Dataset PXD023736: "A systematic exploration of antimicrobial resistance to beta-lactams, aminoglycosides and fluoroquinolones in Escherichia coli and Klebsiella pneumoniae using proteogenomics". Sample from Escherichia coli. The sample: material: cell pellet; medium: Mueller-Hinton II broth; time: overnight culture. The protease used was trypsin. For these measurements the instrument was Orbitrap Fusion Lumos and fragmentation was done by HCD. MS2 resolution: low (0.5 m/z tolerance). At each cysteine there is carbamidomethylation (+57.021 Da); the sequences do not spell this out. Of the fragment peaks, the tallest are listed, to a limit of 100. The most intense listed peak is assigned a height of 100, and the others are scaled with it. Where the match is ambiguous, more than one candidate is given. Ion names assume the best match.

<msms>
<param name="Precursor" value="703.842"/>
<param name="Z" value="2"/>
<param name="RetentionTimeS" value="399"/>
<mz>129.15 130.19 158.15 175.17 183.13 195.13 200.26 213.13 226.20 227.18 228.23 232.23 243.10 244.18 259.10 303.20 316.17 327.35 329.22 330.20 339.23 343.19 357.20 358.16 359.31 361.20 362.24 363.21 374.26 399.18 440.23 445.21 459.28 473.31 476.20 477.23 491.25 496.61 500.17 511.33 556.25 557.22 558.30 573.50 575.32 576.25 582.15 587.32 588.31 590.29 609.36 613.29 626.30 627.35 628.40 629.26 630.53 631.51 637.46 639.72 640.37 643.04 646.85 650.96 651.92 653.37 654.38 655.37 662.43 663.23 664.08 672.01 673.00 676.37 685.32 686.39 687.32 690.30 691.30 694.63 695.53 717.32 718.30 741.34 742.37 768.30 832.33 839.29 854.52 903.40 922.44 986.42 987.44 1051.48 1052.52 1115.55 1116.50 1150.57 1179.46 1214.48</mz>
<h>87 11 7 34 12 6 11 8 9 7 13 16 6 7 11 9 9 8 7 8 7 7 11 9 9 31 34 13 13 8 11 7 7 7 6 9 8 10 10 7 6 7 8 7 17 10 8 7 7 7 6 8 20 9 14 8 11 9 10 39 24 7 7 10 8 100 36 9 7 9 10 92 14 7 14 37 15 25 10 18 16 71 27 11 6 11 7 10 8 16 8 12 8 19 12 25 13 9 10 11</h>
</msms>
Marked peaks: y1 175.17, y2 303.20, y3 374.26, y4 473.31, y6 717.32, y7 832.33, y8 903.40, y10 1179.46, y10^2+ 590.29, y11^2+ 639.72, b2 228.23, b3 357.20, b5 575.32, b6 690.30, y1-17 158.15, b3-18 339.23, b5-18 557.22, b5-17 558.30, b11-18 1214.48, a2 200.26, a3 329.22, a4 476.20, b6 M+1 691.30, y6 M+1 718.30
Peptide matches:
  KVEM[Oxidation]ADPM[Oxidation]VAQR | 99%
Mods: oxidation on M4 and oxidation on M8 | Matched intensity: 26% | From protein: Cys-tRNA(Pro)/Cys-tRNA(Cys) deacylase YbaK (ybaK, P0AAR3) | Protein positions: 83-94 | Organism: Escherichia coli | Observed mass: 1405.669 Da